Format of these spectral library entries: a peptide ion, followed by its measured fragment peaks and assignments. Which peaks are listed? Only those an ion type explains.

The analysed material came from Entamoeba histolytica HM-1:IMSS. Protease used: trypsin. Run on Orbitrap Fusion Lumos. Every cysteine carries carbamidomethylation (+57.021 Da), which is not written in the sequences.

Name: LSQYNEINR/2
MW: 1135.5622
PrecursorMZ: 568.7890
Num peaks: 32
136.076 130 Imm-Y
158.093 26 y1-17
173.128 210 a2
175.119 225 y1
183.113 50 b2-18
201.123 160 b2
216.098 197 SQ internal
226.082 25 NE-18 internal
244.092 69 NE internal
272.136 76 y2-17
278.113 33 YN internal
289.162 213 y2
311.172 119 b3-18
329.181 34 b3
379.161 29 SQY internal
385.219 29 y3-17
389.145 46 YNE-18 internal
402.246 233 y3
407.157 37 YNE internal
459.725 297 y7-18^2+
513.277 27 y4-18
531.288 197 y4
628.304 64 y5-17
645.331 526 y5
791.368 53 y6-17
808.393 999 y6
918.436 24 y7-18
919.426 181 y7-17
936.451 346 y7
1005.475 76 y8-18
1006.460 74 y8-17
1023.483 471 y8
Match probability: 99%

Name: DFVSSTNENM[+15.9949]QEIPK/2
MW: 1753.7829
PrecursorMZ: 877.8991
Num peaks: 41
159.113 20 VS-28 internal
187.108 89 VS internal
216.098 22 TN internal
226.155 118 y2-18
235.108 795 a2
244.094 38 NE internal
244.165 999 y2
258.109 38 QE internal
263.102 842 b2
334.176 25 a3
344.160 21 b3-18
357.249 102 y3
362.171 204 b3
371.192 22 QEI internal
405.143 20 M[+15.9949]QE internal
431.192 60 b4-18
449.203 72 b4
486.293 38 y4
518.227 38 b5-18
519.185 59 ENM[+15.9949]Q internal
614.350 46 y5
619.271 20 b6-18
761.385 35 y6
811.433 39 y7-64
875.433 100 y7
880.368 20 b8
940.476 32 y8-64
976.404 21 b9-18
1004.470 80 y8
1054.516 61 y9-64
1101.490 19 y9-17
1118.513 116 y9
1155.563 61 y10-64
1219.562 105 y10
1242.595 76 y11-64
1306.592 122 y11
1329.627 148 y12-64
1375.611 21 y12-18
1376.604 43 y12-17
1393.625 229 y12
1492.694 23 y13
Match probability: 99%

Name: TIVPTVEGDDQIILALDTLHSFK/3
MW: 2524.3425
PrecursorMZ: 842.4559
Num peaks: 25
181.097 105 PT-18 internal
187.144 999 a2
199.108 106 PT internal
199.181 112 II-28 internal
201.123 69 TV internal
215.139 989 b2
227.176 85 II internal
229.118 49 VE internal
280.166 99 VPT-18 internal
298.176 71 VPT internal
314.207 106 b3
381.213 100 y3
427.219 92 PTVE internal
518.272 149 y4
572.823 43 y10^2+
599.268 62 PTVEGD internal
732.403 105 y6
847.429 190 y7
960.514 266 y8
1031.551 399 y9
1106.578 145 y20^2+
1144.634 404 y10
1257.720 274 y11
1370.805 75 y12
1785.937 60 y16
Match probability: 99%

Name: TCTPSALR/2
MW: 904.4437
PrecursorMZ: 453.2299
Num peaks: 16
133.043 45 Imm-C(cam)
175.119 151 y1
234.091 138 a2
262.086 264 b2
272.166 154 y5^2+
288.203 31 y2
313.684 205 y6-18^2+
359.241 38 y3
363.134 37 b3
446.272 75 y4
525.314 33 y5-18
526.302 38 y5-17
543.324 999 y5
626.361 32 y6-18
644.372 620 y6
804.404 65 y7
Match probability: 99%

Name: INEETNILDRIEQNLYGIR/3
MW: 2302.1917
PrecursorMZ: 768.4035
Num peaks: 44
175.119 151 y1
200.139 120 a2
211.108 155 b2-17
216.098 113 TN internal
226.082 61 NE-18 internal
228.134 407 b2
244.093 156 NE internal
259.093 45 EE internal
328.198 29 y3-17
329.182 34 a3
340.150 71 b3-17
345.224 58 y3
357.176 115 b3
373.135 69 NEE internal
508.287 108 y4
621.372 49 y5
631.354 339 y10^2+
688.868 154 y11^2+
735.411 59 y6
736.895 28 y12-17^2+
737.397 30 y12-17^2+ isotope
745.409 430 y12^2+
745.910 435 y12^2+ isotope
762.731 28 p-17^3+
801.951 212 y13^2+
850.460 63 y14-17^2+
858.973 406 y14^2+
863.471 116 y7
900.989 87 y15-17^2+
909.496 791 y15^2+
965.013 105 y16-18^2+
965.510 154 y16-17^2+
974.017 639 y16^2+
992.515 83 y8
1029.534 152 y17-18^2+
1030.032 211 y17-17^2+
1038.539 999 y17^2+
1086.559 52 y18-18^2+
1087.048 205 y18-17^2+
1095.559 836 y18^2+
1105.601 60 y9
1359.695 38 y11-17
1472.779 35 y12-17
1473.794 43 y12-17 isotope
Match probability: 99%

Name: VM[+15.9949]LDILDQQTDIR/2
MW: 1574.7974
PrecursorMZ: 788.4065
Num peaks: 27
175.119 289 y1
183.113 143 b2-64
233.132 159 M[+15.9949]L-28 internal
247.111 961 b2
261.127 119 M[+15.9949]L internal
288.203 667 y2
342.202 60 LDI internal
360.195 156 b3
376.155 205 M[+15.9949]LD internal
403.231 61 y3
411.224 65 b4-64
475.222 418 b4
489.238 111 M[+15.9949]LDI internal
504.277 118 y4
560.310 83 a5
588.307 80 b5
632.337 121 y5
743.368 100 y6-17
756.408 57 p-64^2+
760.394 462 y6
875.421 776 y7
970.501 77 y8-18
971.508 78 y8-18 isotope
988.505 933 y8
1101.589 458 y9
1216.621 594 y10
1329.703 999 y11
Match probability: 99%